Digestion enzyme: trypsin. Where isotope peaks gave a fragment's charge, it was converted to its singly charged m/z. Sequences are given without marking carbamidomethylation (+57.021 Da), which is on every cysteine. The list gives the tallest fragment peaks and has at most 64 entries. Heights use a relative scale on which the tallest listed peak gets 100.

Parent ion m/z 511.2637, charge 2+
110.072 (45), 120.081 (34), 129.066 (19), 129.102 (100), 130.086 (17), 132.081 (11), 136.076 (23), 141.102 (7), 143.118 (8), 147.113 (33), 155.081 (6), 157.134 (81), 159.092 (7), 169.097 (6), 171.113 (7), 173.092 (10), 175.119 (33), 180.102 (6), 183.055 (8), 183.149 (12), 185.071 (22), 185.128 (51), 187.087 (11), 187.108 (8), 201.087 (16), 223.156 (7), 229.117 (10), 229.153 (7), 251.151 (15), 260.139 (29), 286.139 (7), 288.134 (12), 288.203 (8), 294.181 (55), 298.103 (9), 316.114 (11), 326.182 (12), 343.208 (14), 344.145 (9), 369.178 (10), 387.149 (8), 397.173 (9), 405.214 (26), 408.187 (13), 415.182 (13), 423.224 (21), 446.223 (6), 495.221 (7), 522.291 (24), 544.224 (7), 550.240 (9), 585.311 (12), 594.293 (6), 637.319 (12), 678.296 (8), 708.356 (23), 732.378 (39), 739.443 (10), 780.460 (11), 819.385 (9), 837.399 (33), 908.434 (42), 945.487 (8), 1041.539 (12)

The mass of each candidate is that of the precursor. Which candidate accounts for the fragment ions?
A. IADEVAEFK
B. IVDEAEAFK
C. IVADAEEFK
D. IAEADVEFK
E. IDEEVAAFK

D. b and y ions matched to peaks: 6 for A, 3 for B, 4 for C, 9 for D and 4 for E.

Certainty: confident, 99%
Peak assignments:
m/z 129.102: y(1)-H2O
m/z 157.134: a(2)
m/z 294.181: y(2)
m/z 185.128: b(2)
m/z 908.434: y(8)
m/z 120.081: imm. F
m/z 837.399: y(7)
m/z 147.113: y(1)
m/z 405.214: y(3)-H2O
m/z 522.291: y(4)
m/z 708.356: y(6)
m/z 423.224: y(3)
m/z 130.086: y(1)-NH3
m/z 415.182: internal-EADV
m/z 637.319: y(5)
m/z 316.114: internal-EAD
m/z 298.103: internal-EAD-H2O
m/z 344.145: internal-DVE
m/z 819.385: y(7)-H2O
m/z 387.149: internal-AEAD
m/z 286.139: internal-ADV